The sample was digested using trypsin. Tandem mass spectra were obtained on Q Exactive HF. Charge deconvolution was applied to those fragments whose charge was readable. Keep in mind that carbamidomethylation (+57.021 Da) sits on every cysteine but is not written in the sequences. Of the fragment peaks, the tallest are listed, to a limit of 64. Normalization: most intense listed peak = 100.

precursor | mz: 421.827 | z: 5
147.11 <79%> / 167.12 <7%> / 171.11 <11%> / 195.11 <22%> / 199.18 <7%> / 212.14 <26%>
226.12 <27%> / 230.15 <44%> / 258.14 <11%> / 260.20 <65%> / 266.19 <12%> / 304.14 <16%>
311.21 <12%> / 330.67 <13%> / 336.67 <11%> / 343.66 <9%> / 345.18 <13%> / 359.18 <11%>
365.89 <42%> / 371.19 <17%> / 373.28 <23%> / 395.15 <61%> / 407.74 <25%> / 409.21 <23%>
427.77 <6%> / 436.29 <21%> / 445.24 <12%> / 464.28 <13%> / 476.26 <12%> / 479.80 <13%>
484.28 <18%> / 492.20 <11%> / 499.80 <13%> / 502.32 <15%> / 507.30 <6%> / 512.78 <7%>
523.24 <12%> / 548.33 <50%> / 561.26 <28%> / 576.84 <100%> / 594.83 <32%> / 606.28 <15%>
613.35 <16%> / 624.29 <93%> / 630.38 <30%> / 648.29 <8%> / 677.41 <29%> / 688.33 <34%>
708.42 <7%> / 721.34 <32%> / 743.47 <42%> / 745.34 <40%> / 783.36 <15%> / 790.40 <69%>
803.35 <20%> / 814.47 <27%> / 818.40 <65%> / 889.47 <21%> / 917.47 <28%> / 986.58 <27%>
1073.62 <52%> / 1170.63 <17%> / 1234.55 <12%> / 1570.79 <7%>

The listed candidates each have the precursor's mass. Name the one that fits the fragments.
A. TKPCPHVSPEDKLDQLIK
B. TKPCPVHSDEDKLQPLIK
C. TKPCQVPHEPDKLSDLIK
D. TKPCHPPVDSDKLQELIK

The answer is D.

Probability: 99%
Ions assigned:
ion	m/z
y1	147.11
int(PP-CO)	167.12
int(PP)	195.11
b2-H2O	212.14
b2	230.15
y2	260.20
b5-NH3^2+	304.14
int(LQE)	371.19
y3	373.28
int(PCH)	395.15
int(PPVD)	409.21
y7-NH3^2+	427.77
y7^2+	436.29
int(LQEL)	484.28
int(PCHP)	492.20
y4	502.32
int(KPCH)	523.24
y10^2+	594.83
b5-H2O	606.28
y5-NH3	613.35
b5	624.29
y5	630.38
b6	721.34
y6	743.47
a7	790.40
b7	818.40
a8	889.47
b8	917.47
y8	986.58
y9	1073.62
y10-H2O	1170.63
b11	1234.55